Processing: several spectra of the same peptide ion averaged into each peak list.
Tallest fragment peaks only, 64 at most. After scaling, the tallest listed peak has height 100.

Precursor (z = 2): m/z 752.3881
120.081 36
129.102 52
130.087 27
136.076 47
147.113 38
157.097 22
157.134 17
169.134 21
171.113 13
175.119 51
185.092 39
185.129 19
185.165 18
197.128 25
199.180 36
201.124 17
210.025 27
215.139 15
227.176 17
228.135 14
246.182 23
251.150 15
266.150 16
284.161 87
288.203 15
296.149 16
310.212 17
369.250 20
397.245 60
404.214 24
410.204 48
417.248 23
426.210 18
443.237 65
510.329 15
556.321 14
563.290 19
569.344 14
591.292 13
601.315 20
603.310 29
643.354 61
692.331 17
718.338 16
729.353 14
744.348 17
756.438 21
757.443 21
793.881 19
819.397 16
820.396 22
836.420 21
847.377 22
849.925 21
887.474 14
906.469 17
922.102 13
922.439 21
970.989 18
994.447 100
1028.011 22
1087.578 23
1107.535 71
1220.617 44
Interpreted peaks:
y1 175.12
y3 417.25
y5 603.31
y6 718.34
y7 847.38
y8 994.45
y9 1107.54
y10 1220.62
b2 185.09
b3 284.16
b4 397.25
b5 510.33
b3-H2O 266.15
a2 157.10
a4 369.25
internal-PVL 310.21
imm F 120.08
Best hit: SPVLIFEDADIER, 99%
Calculated mass: 1502.7617 Da; Share of listed intensity explained: 38%; Bond coverage: 9 of 12

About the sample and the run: Species: Escherichia coli. MS2 fragmentation method: HCD.